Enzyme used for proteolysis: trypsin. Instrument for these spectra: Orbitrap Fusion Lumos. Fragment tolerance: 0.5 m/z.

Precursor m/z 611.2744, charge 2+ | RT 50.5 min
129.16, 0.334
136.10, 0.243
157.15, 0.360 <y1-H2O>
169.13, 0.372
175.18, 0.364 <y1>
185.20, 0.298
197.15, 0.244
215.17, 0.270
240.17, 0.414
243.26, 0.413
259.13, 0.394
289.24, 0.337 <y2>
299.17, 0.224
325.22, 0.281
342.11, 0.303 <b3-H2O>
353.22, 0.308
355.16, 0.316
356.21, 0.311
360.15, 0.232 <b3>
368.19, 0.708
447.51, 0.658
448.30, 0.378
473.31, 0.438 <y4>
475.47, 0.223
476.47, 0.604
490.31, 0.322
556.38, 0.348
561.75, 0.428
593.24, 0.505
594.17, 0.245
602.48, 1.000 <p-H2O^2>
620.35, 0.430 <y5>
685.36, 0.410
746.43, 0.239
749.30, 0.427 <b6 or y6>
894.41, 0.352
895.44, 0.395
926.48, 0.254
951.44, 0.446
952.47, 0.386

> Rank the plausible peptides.
EDDLEM[Oxidation]AINR 0.99